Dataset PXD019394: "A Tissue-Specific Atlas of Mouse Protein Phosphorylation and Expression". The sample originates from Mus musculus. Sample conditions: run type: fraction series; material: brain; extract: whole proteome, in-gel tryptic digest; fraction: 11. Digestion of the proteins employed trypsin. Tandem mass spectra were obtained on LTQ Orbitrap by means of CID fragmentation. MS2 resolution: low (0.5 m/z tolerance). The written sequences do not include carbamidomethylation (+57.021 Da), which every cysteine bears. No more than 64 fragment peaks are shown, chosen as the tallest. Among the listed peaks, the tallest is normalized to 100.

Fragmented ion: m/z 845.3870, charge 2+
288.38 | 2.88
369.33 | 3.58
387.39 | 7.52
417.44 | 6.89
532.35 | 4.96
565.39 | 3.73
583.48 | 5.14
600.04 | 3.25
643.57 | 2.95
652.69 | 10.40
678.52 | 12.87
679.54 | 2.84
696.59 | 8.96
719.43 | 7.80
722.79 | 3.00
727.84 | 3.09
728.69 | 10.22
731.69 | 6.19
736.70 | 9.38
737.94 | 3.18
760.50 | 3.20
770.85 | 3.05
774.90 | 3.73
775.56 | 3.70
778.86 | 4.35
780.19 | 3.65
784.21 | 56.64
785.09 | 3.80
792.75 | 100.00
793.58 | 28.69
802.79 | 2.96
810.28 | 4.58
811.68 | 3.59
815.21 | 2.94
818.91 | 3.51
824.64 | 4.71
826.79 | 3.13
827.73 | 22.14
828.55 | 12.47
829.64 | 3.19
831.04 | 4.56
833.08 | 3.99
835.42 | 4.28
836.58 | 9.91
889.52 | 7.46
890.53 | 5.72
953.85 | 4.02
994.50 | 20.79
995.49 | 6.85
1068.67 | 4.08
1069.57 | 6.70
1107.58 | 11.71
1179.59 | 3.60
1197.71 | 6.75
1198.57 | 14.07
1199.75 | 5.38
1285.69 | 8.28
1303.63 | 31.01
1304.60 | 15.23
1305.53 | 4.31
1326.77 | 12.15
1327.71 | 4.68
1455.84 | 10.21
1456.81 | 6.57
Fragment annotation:
* 792.75 = b14^2+
* 784.21 = b14-H2O^2+
* 1303.63 = y11
* 994.50 = y8
* 1304.60 = y11 13C
* 678.52 = b7-H2O
* 1326.77 = b12
* 1107.58 = y9
* 652.69 = y11^2+
* 728.69 = b13^2+
* 1455.84 = b13
* 836.58 = p-H2O^2+
* 696.59 = b7
* 1285.69 = y11-H2O
* 387.39 = b4
* 995.49 = y8 13C
* 1197.71 = b11
* 1456.81 = b13 13C
* 583.48 = b6
* 824.64 = b8
* 1327.71 = b12 13C
* 1068.67 = b10
* 565.39 = b6-H2O
* 369.33 = b4-H2O
* 679.54 = b7-H2O 13C
Proposed sequence: LDGTPVIKEDEEEES
Assignment confidence: 0.99
Modifications: none
Calculated mass: 1688.7629 Da
Intensity explained: 62%
Bonds covered: 9 of 14
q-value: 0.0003